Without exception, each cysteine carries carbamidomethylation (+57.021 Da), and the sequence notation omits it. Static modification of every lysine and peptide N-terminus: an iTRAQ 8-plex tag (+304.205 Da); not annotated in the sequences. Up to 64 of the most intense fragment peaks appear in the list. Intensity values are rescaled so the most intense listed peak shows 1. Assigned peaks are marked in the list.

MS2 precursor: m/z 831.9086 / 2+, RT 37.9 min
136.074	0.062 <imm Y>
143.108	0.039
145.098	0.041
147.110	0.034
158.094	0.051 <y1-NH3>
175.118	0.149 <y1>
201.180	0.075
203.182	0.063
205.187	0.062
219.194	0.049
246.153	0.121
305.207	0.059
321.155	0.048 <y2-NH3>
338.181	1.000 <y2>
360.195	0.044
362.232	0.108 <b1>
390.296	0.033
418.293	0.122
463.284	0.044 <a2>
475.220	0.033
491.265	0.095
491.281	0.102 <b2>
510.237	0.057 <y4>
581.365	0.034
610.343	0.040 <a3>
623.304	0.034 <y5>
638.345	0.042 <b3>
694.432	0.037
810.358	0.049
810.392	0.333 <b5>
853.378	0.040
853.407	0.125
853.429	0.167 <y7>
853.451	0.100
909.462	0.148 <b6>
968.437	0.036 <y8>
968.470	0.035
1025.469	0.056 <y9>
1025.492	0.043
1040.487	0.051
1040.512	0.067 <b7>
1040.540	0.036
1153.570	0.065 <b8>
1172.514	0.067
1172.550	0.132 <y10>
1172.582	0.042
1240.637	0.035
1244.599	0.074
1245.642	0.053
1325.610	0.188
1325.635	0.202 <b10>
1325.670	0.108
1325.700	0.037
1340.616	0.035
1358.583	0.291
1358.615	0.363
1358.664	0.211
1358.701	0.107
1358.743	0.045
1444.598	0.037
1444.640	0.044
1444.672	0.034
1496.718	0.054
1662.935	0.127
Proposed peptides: {"GEFGDVMLGDYR": 0.99}
Theoretical neutral mass: 1661.8026 Da
Precursor error: +0.0 ppm
Share of listed intensity explained: 47%
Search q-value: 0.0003
Protein's organism: Felis catus
Observed mass: 1661.803 Da
Residues whose order the peaks leave open: G9-D10

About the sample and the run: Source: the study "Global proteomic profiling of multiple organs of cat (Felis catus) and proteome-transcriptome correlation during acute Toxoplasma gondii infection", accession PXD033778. Taxon: Felis catus. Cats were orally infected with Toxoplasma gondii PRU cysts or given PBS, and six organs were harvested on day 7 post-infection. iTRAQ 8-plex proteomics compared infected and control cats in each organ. Proteins were cut into peptides with trypsin. MS/MS acquired on TripleTOF 5600.